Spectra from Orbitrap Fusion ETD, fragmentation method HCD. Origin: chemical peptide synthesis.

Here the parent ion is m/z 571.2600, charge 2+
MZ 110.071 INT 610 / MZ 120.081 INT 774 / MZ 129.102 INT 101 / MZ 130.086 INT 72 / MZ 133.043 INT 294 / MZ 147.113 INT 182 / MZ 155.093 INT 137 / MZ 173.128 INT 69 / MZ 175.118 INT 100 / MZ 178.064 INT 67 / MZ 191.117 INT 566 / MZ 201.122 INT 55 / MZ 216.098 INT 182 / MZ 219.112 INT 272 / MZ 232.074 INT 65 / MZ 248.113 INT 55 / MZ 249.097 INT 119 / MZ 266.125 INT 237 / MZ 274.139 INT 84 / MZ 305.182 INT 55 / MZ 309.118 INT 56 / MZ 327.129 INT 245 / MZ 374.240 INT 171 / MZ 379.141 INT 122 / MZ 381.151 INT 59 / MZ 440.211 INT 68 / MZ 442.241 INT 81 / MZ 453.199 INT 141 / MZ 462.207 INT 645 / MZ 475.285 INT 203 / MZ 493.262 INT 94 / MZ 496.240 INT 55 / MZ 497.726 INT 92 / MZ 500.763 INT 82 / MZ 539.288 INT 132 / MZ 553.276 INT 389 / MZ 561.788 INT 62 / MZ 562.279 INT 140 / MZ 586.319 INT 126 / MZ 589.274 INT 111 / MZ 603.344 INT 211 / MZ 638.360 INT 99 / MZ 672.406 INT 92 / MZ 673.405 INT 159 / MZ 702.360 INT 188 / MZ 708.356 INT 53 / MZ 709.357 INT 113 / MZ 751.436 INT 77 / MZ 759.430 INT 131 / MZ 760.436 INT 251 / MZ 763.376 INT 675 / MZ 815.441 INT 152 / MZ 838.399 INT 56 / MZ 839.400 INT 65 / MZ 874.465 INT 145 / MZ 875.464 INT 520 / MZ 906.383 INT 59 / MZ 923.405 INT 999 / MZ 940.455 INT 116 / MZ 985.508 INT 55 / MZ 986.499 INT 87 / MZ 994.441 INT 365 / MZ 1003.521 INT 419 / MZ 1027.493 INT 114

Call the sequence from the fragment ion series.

With a charge of 2+, the precursor at m/z 571.2600 amounts to 1140.505 Da as a neutral molecule.

y series, read from the C-terminus, beginning at water plus a proton (19.018):
y1 147.113: +128.095 = K
y(n) 374.240: +227.127 = a gap, perhaps A + R, or L/I + N, or Q + V
y(n) 475.285: +101.045 = T
y(n) 603.344: +128.059 = Q
y(n) 763.376: +160.032 = C(+57.02)
y(n) 923.405: +160.029 = C(+57.02)
y(n) 994.441: +71.036 = A
From the final y ion to the full peptide (MH+): 147.07 = F

Here is the b series, read from the N-terminus and starting from a proton (1.007):
b2 219.112: +218.105 = a gap, perhaps A + F
b3 379.141: +160.029 = C(+57.02)

Reading, N- to C-terminus: FAC(cam)C(cam)QT[gap 227.127]K (unresolved stretches are given as masses).

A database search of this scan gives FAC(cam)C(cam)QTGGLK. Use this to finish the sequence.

Gap 227.127 -> GGL (227.127)
Peptide mass: 1140.506 Da (calculated).

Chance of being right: 0.99
Ion assignments: 120.08: imm(F), 129.10: y1-H2O, 130.09: y1-NH3, 133.04: imm(C(cam)), 147.11: y1, 191.12: a2, 216.10: int TGG, 219.11: b2, 232.07: int AC(cam), 374.24: y4, 379.14: b3, 453.20: y8-H2O++, 462.21: y8++, 475.29: y5, 497.73: y9++, 586.32: y6-NH3, 603.34: y6, 763.38: y7, 906.38: y8-NH3, 923.41: y8, 994.44: y9
Another precursor seems to contribute: HQDSPVTSLR (2+), giving 175.12: y1, 266.13: b2, 381.15: b3, 672.41: y6, 759.43: y7, 874.47: y8